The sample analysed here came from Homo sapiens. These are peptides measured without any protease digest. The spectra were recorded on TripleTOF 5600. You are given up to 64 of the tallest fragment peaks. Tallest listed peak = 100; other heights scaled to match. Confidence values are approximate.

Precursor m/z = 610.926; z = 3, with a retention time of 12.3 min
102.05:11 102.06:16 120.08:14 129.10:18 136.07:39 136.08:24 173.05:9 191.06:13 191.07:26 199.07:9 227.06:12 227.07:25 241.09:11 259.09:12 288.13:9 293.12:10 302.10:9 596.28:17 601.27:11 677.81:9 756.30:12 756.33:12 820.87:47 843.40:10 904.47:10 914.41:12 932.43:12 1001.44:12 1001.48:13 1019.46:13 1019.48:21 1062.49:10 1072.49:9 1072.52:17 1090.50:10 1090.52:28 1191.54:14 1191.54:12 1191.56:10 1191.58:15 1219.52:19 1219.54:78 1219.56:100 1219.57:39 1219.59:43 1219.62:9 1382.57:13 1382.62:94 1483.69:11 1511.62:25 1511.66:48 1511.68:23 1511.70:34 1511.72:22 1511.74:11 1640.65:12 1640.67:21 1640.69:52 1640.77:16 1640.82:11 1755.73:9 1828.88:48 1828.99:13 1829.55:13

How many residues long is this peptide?
Residue count: 16.

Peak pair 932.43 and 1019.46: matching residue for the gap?
Taking the difference yields 87.03, in agreement with serine (S), residue mass 87.03.

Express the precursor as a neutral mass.
Using (m/z − 1.00728) × 3, the mass is 1829.756 Da.

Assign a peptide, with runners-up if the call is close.
1) GTFAHRDFSAEYEEDG (confidence 99%)

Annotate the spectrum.
191.07 = y2+ | 932.43 = b8+ | 1019.46 = b9+ | 1090.50 = b10+ | 1219.56 = b11+ | 1382.62 = b12+ | 1511.66 = b13+ | 756.33 = b13++ | 1640.69 = b14+ | 820.87 = b14++ | 1755.73 = b15+ | 173.05 = y2-H2O+ | 302.10 = y3-H2O+ | 288.13 = b3-H2O+ | 914.41 = b8-H2O+ | 1001.44 = b9-H2O+ | 1072.49 = b10-H2O+ | 601.27 = b11-H2O++ | 1191.56 = a11+ | 102.05 = Imm-E | 120.08 = Imm-F

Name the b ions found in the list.
b8, b9, b10, b11, b12, b13, b14 and b15.

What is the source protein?
Apolipoprotein B-100 (APOB, P04114), residues 3947 to 3962.

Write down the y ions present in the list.
y2.